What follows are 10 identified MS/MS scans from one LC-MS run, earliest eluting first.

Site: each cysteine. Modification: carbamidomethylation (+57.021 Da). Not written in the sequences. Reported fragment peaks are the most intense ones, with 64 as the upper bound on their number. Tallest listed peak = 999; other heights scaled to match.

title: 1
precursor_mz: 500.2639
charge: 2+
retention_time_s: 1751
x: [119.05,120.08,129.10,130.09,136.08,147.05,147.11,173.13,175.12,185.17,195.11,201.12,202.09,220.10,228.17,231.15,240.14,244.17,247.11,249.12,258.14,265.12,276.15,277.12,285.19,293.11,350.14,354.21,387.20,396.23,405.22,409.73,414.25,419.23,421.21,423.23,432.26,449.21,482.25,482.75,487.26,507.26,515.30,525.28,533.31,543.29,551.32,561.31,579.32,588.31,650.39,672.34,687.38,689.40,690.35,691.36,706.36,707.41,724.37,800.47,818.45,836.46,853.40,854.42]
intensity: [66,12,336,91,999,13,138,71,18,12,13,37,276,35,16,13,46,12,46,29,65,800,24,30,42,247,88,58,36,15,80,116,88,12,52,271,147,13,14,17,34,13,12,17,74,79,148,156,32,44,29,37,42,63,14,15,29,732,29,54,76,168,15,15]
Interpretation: YEGVKFEK
Confidence in the match: 99%
Matched peaks: {"imm(F)": 120.08, "y1-18": 129.10, "y1-17": 130.09, "imm(Y)": 136.08, "y1": 147.11, "internal-VK": 228.17, "internal-FE-28": 249.12, "y2-18": 258.14, "a2": 265.12, "y2": 276.15, "internal-FE": 277.12, "internal-GVK": 285.19, "b2": 293.11, "b3": 350.14, "y6^2+": 354.21, "y3-18": 405.22, "y7-18^2+": 409.73, "a4": 421.21, "y3": 423.23, "internal-GVKF": 432.26, "b4": 449.21, "y4-18": 533.31, "y4": 551.32, "y5": 650.39, "y6-18": 689.40, "b6-18": 706.36, "y6": 707.41, "b6": 724.37, "y7-18": 818.45, "y7": 836.46}

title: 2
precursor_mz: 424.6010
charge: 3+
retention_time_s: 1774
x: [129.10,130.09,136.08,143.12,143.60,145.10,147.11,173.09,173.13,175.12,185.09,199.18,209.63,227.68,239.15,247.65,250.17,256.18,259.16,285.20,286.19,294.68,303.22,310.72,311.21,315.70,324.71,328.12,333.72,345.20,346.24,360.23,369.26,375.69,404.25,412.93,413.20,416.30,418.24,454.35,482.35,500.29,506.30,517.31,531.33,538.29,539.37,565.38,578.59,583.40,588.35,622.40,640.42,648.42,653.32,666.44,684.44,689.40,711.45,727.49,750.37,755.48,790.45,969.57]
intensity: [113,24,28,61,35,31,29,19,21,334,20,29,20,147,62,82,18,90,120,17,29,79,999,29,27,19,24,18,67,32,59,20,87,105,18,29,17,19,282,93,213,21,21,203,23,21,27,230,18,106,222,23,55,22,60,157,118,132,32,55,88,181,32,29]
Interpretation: VRIITTAVDKR
Confidence in the match: 99%
Matched peaks: {"y2-17^2+": 143.60, "internal-TA-28": 145.10, "internal-TA": 173.09, "y1": 175.12, "y3^2+": 209.63, "b2-17": 239.15, "b2": 256.18, "y4^2+": 259.16, "y2-18": 285.20, "y2-17": 286.19, "y5^2+": 294.68, "y2": 303.22, "b6-18^2+": 333.72, "y6^2+": 345.20, "b3": 369.26, "y3": 418.24, "a4": 454.35, "b4": 482.35, "y9-17^2+": 500.29, "y4": 517.31, "b5-18": 565.38, "b5": 583.40, "y5": 588.35, "b6-18": 666.44, "b6": 684.44, "y6": 689.40, "a7": 727.49, "b7": 755.48, "y7": 790.45, "b9": 969.57}

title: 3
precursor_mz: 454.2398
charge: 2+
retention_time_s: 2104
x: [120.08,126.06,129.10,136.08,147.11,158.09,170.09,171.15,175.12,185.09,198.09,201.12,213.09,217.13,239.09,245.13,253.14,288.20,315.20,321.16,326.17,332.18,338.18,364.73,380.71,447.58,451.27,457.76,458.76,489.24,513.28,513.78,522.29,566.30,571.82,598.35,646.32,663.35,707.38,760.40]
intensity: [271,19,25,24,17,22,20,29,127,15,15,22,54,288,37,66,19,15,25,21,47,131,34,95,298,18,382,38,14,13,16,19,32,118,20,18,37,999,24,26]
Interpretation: FPPDIYR
Confidence in the match: 99%
Matched peaks: {"imm(F)": 120.08, "imm(Y)": 136.08, "y1-17": 158.09, "y1": 175.12, "internal-PD-28": 185.09, "internal-PD": 213.09, "a2": 217.13, "b2": 245.13, "y2-17": 321.16, "internal-PDI": 326.17, "y5^2+": 332.18, "y2": 338.18, "y6^2+": 380.71, "y3": 451.27, "internal-PDIY": 489.24, "y4": 566.30, "y5-17": 646.32, "y5": 663.35, "y6": 760.40}

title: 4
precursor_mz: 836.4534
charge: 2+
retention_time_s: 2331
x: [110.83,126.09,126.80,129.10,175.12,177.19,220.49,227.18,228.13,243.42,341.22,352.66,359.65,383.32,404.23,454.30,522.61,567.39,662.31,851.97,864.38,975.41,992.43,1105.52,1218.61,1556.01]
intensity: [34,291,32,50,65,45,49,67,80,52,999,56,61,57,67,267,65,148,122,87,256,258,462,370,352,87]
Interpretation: [Acetyl]-IGKILIQSDEETQR
Confidence in the match: 99%
Matched peaks: {"y1": 175.12, "internal-IL": 227.18, "b3": 341.22, "y3": 404.23, "b4": 454.30, "b5": 567.39, "y5": 662.31, "y7": 864.38, "y8-17": 975.41, "y8": 992.43, "y9": 1105.52, "y10": 1218.61}

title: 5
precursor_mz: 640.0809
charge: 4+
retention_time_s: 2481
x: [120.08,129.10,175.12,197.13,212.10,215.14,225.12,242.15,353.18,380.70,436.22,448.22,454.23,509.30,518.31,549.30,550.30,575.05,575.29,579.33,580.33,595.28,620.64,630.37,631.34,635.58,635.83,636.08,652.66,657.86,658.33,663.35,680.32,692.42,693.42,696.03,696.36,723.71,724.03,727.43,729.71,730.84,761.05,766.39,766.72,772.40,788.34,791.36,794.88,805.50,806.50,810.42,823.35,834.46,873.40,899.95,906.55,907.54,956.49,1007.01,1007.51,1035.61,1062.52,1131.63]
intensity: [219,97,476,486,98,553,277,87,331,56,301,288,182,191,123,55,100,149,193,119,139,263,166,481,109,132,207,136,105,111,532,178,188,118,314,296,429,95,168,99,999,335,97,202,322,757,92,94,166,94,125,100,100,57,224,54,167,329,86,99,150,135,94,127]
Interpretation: ELQTIIRDKTASRGDFMFSADR
Confidence in the match: 99%
Matched peaks: {"imm(F)": 120.08, "y1": 175.12, "a2": 215.14, "b2-18": 225.12, "internal-LQ": 242.15, "b3-18": 353.18, "y4": 448.22, "b4-18": 454.23, "y5": 595.28, "y16^3+": 620.64, "parent-18^4+": 635.58, "parent-17^4+": 635.83, "parent-17^4+ iso1": 636.08, "y17^3+": 658.33, "y12^2+": 680.32, "y18^3+": 696.03, "y18^3+ iso1": 696.36, "y19^3+": 729.71, "y13^2+": 730.84, "y20^3+": 772.40, "y14^2+": 794.88, "b15-17^2+": 834.46, "y7": 873.40}

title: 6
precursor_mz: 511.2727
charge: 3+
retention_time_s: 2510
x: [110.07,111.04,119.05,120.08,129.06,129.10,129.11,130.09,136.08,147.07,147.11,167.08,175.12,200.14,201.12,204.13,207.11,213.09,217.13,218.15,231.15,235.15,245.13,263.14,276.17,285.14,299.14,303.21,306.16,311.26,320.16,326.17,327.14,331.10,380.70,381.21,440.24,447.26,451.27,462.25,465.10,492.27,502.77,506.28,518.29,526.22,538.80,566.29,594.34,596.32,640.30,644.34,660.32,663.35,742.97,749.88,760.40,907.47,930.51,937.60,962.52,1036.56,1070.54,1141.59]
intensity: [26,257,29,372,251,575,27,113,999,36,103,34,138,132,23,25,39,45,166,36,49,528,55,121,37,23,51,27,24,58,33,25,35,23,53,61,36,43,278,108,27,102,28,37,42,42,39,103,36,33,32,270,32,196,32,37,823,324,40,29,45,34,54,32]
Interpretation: VYYAKFPPDIYR
Confidence in the match: 99%
Matched peaks: {"imm(F)": 120.08, "imm(Y)": 136.08, "y1": 175.12, "internal-AK": 200.14, "internal-PD": 213.09, "a2": 235.15, "b2-18": 245.13, "b2": 263.14, "internal-KF": 276.17, "internal-YY-28": 299.14, "internal-PDI": 326.17, "internal-YY": 327.14, "y6^2+": 380.70, "y3": 451.27, "y8^2+": 518.29, "y4": 566.29, "y5": 663.35, "y6": 760.40, "y7": 907.47}

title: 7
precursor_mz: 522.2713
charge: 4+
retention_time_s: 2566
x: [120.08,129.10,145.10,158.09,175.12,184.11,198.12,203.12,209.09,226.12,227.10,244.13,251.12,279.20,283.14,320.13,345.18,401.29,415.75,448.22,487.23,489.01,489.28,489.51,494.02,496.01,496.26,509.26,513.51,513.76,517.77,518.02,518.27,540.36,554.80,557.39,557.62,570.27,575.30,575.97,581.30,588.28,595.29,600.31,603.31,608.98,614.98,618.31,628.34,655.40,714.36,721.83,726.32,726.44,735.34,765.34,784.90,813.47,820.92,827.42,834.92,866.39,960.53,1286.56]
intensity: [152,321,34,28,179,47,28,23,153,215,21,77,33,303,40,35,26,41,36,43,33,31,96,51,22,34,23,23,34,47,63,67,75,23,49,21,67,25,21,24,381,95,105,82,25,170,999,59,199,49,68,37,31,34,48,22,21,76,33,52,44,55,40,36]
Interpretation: DKTASRGDFMFSADRLIR
Confidence in the match: 98%
Matched peaks: {"imm(F)": 120.08, "y1-17": 158.09, "y1": 175.12, "b2-18": 226.12, "b2": 244.13, "y4^2+": 279.20, "internal-GDF": 320.13, "b3": 345.18, "y3": 401.29, "y7^2+": 415.75, "y8^2+": 489.28, "parent-18^4+": 517.77, "parent-17^4+": 518.02, "parent-17^4+ iso1": 518.27, "y4-17": 540.36, "y9^2+": 554.80, "y4": 557.39, "y14^3+": 557.62, "y15^3+": 581.30, "y16^3+": 614.98, "y10^2+": 628.34, "y5-17": 655.40, "y12^2+": 714.36, "b14^2+": 765.34, "y7-17": 813.47, "y14-17^2+": 827.42, "y8-17": 960.53}

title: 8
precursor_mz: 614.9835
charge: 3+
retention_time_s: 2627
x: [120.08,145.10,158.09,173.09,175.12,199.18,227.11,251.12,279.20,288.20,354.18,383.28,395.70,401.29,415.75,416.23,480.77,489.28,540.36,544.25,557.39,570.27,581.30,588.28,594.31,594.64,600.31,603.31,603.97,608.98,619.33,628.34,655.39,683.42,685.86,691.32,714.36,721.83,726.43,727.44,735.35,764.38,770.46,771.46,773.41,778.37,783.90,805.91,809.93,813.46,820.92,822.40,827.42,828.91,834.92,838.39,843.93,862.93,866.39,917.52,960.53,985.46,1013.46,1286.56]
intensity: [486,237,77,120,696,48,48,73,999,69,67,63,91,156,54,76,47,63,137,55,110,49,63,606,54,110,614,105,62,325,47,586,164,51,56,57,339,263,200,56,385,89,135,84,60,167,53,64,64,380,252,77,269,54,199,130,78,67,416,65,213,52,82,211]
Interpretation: TASRGDFMFSADRLIR
Confidence in the match: 99%
Matched peaks: {"imm(F)": 120.08, "a2": 145.10, "y1-17": 158.09, "b2": 173.09, "y1": 175.12, "y4^2+": 279.20, "y2": 288.20, "y3-18": 383.28, "y3": 401.29, "y7^2+": 415.75, "b4": 416.23, "y8-17^2+": 480.77, "y8^2+": 489.28, "y4-17": 540.36, "y4": 557.39, "b6-18": 570.27, "y15^3+": 581.30, "b6": 588.28, "parent-18^3+": 608.98, "y10-18^2+": 619.33, "y10^2+": 628.34, "y5-17": 655.39, "y11^2+": 685.86, "y12^2+": 714.36, "b13^2+": 721.83, "y6-17": 726.43, "b7": 735.35, "b14^2+": 778.37, "y13-17^2+": 783.90, "y7-17": 813.46, "y14-17^2+": 827.42, "b15^2+": 834.92, "a8": 838.39, "y15-17^2+": 862.93, "b8": 866.39, "y8-17": 960.53, "a9": 985.46, "b9": 1013.46, "b12": 1286.56}

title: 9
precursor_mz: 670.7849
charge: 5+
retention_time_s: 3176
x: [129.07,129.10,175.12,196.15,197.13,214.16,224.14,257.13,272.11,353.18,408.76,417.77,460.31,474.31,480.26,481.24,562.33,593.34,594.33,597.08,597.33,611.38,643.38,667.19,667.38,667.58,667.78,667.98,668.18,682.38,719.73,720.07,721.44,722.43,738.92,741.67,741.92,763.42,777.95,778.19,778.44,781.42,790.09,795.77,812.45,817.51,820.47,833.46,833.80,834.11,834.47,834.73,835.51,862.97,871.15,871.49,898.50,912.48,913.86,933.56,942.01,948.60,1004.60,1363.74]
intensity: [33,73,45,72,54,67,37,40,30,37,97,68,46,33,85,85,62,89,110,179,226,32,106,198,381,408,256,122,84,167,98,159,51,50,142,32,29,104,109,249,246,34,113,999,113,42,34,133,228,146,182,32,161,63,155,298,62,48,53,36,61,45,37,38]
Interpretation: QIGAQLKLLPMNDQIRELQTIIRDKTASR
Confidence in the match: 90%
Matched peaks: {"internal-GA": 129.07, "y1": 175.12, "a2": 214.16, "b2-18": 224.14, "internal-GAQ": 257.13, "b4-17": 353.18, "b8-18^2+": 417.77, "b9-18^2+": 474.31, "b5-18": 480.26, "b5-17": 481.24, "y5": 562.33, "b6-18": 593.34, "b6-17": 594.33, "y16^3+": 643.38, "parent-18^5+": 667.19, "parent-17^5+": 667.38, "parent-17^5+ iso1": 667.58, "parent-17^5+ iso2": 667.78, "parent-17^5+ iso3": 667.98, "y18^3+": 719.73, "y18^3+ iso1": 720.07, "b7-18": 721.44, "b7-17": 722.43, "y19^3+": 763.42, "y20^3+": 795.77, "y7": 833.46, "b8-17": 835.51, "y22^3+": 871.15, "y22^3+ iso1": 871.49, "y23^3+": 913.86, "b9-17": 948.60}

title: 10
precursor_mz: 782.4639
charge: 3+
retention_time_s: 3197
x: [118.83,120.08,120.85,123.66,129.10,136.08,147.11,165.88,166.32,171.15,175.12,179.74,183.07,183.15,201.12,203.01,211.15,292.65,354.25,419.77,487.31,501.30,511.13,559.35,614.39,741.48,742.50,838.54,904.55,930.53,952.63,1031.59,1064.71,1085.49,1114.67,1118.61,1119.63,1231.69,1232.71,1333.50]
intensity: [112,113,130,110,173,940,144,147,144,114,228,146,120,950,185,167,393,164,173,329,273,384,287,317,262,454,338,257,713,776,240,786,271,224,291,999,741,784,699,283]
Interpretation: RKVLLMYPILSTGNTVIEAVK
Confidence in the match: 90%
Matched peaks: {"y1-18": 129.10, "imm(Y)": 136.08, "y1": 147.11, "internal-PI-28": 183.15, "internal-LS": 201.12, "internal-PI": 211.15, "b8^2+": 501.30, "y5": 559.35, "b10^2+": 614.39, "b6": 741.48, "b7": 904.55, "y9": 930.53, "y10": 1031.59, "b9": 1114.67, "y11": 1118.61, "y12": 1231.69}

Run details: Species: Homo sapiens. Protease used: trypsin. Spectra were acquired by HCD fragmentation.